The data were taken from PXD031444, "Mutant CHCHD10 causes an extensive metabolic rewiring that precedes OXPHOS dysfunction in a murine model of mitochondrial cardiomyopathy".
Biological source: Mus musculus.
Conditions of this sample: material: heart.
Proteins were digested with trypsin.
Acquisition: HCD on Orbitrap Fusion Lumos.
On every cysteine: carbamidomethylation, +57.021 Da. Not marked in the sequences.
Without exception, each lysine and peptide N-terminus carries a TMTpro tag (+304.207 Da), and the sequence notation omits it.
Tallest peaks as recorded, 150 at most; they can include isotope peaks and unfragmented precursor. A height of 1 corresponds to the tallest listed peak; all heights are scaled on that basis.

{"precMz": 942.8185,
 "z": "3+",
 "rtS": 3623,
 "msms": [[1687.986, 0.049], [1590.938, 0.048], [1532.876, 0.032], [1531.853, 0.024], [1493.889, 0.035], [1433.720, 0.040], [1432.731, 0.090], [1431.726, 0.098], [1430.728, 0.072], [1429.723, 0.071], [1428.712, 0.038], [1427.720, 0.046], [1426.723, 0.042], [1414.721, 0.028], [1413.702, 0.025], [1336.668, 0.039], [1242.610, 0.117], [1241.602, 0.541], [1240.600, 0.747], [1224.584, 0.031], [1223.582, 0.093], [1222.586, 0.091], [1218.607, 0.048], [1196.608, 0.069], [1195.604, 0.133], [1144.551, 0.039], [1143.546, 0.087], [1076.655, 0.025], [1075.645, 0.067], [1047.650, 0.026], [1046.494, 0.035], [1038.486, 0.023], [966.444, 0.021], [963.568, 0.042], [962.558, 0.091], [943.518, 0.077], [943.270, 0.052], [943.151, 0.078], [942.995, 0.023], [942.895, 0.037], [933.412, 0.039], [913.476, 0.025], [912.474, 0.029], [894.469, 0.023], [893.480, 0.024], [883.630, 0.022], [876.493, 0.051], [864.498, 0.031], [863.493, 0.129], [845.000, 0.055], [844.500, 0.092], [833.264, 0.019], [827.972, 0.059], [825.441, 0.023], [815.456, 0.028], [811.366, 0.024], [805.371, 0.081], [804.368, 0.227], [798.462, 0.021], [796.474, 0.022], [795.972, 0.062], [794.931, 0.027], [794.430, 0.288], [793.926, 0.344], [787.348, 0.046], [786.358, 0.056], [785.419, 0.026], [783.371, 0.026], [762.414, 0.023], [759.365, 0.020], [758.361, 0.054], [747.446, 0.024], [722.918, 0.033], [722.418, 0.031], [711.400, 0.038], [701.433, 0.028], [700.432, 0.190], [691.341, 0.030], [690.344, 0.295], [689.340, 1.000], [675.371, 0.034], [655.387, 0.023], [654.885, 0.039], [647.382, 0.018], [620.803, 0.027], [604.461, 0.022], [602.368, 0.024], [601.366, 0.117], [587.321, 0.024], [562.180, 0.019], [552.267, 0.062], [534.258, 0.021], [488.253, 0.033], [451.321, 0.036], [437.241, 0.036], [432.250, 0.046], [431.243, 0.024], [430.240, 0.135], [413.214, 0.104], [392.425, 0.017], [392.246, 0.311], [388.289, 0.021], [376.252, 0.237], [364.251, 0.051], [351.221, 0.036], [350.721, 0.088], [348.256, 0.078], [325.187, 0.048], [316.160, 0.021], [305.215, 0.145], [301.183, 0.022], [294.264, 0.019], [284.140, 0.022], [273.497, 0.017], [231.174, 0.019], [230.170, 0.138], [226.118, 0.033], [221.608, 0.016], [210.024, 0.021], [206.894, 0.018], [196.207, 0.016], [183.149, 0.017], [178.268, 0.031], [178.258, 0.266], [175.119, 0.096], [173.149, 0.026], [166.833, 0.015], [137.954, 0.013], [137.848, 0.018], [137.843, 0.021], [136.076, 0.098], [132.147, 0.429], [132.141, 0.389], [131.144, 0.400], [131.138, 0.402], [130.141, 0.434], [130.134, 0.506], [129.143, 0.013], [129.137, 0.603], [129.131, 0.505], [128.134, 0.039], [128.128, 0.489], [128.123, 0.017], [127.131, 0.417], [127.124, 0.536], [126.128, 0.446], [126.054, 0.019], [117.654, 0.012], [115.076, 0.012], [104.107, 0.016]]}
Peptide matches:
1. SPWSNKYDPPLEDGAMPSAR (99%)
Formula: C113[13C]14H194N28[15N]4O38S | Calculated mass: 2825.4304 Da | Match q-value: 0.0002 | Protein: F-actin-capping protein subunit beta (Capzb, P47757) | Protein's organism: Mus musculus | Measured neutral mass: 2825.434 Da
Interpreted peaks: 175.12 y1 +R, 430.24 y4 +PSA, 689.34 y7 +GAM, 804.37 y8 +D, 933.41 y9 +E, 1046.49 y10 +L, 1143.55 y11 +P, 1240.60 y12 +P, 620.80 y12^2+, 392.25 b1 +S, 762.41 b4 +PWS, 654.89 b6^2+ +NK, 793.93 b8^2+ +YD, 316.16 y3-NH3, 413.21 y4-NH3, 786.36 y8-H2O, 787.35 y8-NH3, 1222.59 y12-H2O, 1223.58 y12-NH3, 785.42 b8-NH3^2+, 364.25 a1, 647.38 a3, 284.14 int PW, 437.24 int PPLE, 552.27 int PPLED, 711.40 int KYD, 825.44 int NKYD, 136.08 Imm-Y, 305.22 tag ion, 126.13 reporter ion, 127.12 reporter ion, 127.13 reporter ion, 128.12 reporter ion, 128.13 reporter ion, 128.13 reporter ion, 129.13 reporter ion, 129.14 reporter ion, 129.14 reporter ion, 130.13 reporter ion, 130.14 reporter ion, 131.14 reporter ion, 131.14 reporter ion, 132.14 reporter ion, 132.15 reporter ion, 431.24 y4 isotope, 655.39 b6^2+ isotope, 690.34 y7 isotope, 691.34 y7 2nd isotope, 794.43 b8^2+ isotope, 794.93 b8^2+ 2nd isotope, 805.37 y8 isotope, 1144.55 y11 isotope, 1224.58 y12-NH3 isotope, 1241.60 y12 isotope, 1242.61 y12 2nd isotope
Likely co-fragmented peptide: APQVYVLPPPAEEM(ox)TKK [z=3] - 451.32 y1, 601.37 b3, 700.43 b4, 863.49 b5, 962.56 b6, 1075.65 b7